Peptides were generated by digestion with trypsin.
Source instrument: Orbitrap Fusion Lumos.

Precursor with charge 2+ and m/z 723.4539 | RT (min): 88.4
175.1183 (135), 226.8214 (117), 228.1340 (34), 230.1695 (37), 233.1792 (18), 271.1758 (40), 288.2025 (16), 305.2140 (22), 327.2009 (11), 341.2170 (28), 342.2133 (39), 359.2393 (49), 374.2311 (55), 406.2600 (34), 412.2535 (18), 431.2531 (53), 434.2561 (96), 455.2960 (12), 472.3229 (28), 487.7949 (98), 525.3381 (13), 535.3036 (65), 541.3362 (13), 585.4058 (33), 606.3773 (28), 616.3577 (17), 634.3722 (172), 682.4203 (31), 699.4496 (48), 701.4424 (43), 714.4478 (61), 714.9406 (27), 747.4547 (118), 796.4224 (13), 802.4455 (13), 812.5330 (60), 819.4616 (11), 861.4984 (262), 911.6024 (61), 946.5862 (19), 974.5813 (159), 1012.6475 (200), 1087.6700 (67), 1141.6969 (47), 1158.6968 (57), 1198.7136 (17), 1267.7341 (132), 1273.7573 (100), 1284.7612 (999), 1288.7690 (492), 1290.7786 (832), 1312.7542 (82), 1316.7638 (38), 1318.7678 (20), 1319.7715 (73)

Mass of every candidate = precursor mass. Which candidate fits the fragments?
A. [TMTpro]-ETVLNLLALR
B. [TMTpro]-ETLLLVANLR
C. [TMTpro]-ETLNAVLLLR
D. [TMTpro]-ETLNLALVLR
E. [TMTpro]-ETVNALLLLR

A - [TMTpro]-ETVLNLLALR.

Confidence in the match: 99%
Ions assigned: b5 = 861.50; y9 = 1012.65; b3 = 634.37; b6 = 974.58; y1 = 175.12; b4 = 747.45; b1 = 434.26; b7 = 1087.67; b2 = 535.30; p-H2O++ = 714.45; y8 = 911.60; y7 = 812.53; b8 = 1158.70; y3 = 359.24; y6 = 699.45; y2-NH3 = 271.18; y3-NH3 = 342.21; a1 = 406.26; y5 = 585.41; y6-NH3 = 682.42; a3 = 606.38; internal LNL = 341.22; y4 = 472.32; p-NH3++ = 714.94; whole tag = 305.21; a6 = 946.59; internal NLLA = 412.25; b3-H2O = 616.36; y2 = 288.20; y4-NH3 = 455.30; internal VLN = 327.20